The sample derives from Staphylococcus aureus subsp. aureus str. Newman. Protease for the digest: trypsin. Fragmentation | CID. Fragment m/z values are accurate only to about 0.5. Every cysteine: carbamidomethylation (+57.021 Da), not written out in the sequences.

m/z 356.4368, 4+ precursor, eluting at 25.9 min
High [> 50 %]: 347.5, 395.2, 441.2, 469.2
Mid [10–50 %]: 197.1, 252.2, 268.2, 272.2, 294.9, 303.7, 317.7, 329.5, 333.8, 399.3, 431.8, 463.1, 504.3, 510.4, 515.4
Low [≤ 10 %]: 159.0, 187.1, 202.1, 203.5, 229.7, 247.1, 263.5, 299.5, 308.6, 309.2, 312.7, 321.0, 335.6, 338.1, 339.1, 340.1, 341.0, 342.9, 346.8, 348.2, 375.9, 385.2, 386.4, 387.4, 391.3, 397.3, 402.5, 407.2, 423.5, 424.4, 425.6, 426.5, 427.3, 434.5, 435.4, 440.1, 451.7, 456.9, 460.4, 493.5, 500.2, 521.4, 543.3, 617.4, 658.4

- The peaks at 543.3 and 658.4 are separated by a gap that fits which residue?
  For a gap of 115.1, the match is aspartate (D), with residue mass 115.0.

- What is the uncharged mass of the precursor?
  It is 1421.718 Da, since (m/z − 1.00728) × 4 gives that value.

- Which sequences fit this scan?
  1) QR[Label:13C(6)15N(4)]EPLMDGPHPK[Label:13C(6)15N(2)] [confident]

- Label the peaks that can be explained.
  [(469.2, "b8^2"), (395.2, "y7^2"), (441.2, "b7^2"), (431.8, "b7-H2O^2"), (272.2, "y5^2"), (252.2, "y2"), (329.5, "y6^2"), (317.7, "b5^2"), (504.3, "b4-NH3"), (333.8, "y9^3"), (543.3, "y5"), (500.2, "y9^2"), (658.4, "y6"), (521.4, "b4")]